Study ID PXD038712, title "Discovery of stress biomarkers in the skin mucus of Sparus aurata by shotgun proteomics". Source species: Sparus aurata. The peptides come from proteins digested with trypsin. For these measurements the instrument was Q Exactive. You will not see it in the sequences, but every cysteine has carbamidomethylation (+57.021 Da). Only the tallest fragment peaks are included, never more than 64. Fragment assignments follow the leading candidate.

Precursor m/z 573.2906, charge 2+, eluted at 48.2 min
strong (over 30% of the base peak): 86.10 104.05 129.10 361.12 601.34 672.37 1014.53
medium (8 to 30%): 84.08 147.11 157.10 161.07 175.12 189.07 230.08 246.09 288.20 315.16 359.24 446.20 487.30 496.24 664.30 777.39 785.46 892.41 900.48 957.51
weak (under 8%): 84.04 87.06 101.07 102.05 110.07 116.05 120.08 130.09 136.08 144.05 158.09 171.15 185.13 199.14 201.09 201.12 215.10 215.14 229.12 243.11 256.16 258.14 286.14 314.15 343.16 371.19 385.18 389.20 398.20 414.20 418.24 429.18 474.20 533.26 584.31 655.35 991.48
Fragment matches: 84.04 immonium Q-NH3, 86.10 immonium L/I, 87.06 immonium N, 101.07 immonium Q, 104.05 immonium M, 158.09 y1-NH3, 161.07 a2, 175.12 y1, 185.13 IA internal, 189.07 b2, 201.12 DI-CO internal, 229.12 DI internal, 230.08 GGD internal, 243.11 NQ internal, 246.09 b3, 286.14 GDI internal, 288.20 y2, 314.15 ANQ internal, 343.16 GGDI internal, 359.24 y3, 361.12 b4, 385.18 ANQA internal, 414.20 DIAN internal, 446.20 a5, 474.20 b5, 487.30 y4, 584.31 y5-NH3, 601.34 y5, 655.35 y6-NH3, 672.37 y6, 785.46 y7, 900.48 y8, 957.51 y9, 1014.53 y10
Sequence: MGGDIANQALR (0.99)
Mods: none; Calculated mass: 1144.5659 Da; Intensity explained: 76%; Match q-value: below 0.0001; Protein: Proliferation-associated 2G4, a (PA2G4, A0A671WCM6); Location: 21-31; Species: Sparus aurata; Neutral mass: 1144.567 Da; Residues the ladder does not order: none